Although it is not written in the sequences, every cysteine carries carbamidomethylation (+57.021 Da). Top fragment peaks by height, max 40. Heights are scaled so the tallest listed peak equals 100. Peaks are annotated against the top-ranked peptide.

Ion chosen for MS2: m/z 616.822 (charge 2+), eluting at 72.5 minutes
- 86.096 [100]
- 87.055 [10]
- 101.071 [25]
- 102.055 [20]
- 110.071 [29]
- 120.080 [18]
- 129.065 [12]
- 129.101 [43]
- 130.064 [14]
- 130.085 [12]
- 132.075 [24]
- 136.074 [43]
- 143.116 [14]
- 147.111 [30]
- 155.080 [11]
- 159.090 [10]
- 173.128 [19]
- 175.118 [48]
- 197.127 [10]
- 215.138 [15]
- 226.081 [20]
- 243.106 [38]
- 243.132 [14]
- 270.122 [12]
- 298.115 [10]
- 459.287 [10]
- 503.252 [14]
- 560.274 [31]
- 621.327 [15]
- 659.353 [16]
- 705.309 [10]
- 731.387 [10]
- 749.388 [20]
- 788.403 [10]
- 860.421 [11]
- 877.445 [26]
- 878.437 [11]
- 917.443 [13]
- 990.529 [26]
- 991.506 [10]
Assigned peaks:
175.118	y1 +R
621.327	y5
749.388	y6 +Q
877.445	y7 +Q
990.529	y8 +I
243.106	b2 +NQ
860.421	y7-NH3
226.081	b2-NH3
87.055	a1
86.096	Imm-L/I
101.071	Imm-Q
102.055	Imm-E
120.080	Imm-F
Candidate peptides:
* NQIQQAFVER: 0.99
Mods: none
Explained intensity: 45%
Bond coverage: 5 of 9
Observed mass: 1231.629 Da

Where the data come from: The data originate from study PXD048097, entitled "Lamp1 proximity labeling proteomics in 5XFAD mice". This sample is of Mus musculus origin. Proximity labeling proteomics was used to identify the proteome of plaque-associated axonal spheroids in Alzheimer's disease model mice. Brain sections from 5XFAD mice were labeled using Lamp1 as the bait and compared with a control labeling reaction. The sample: treatment: proximity labeling with Lamp1 bait. Proteolysis was carried out with trypsin. The spectra come from Q Exactive, and fragmentation was by HCD.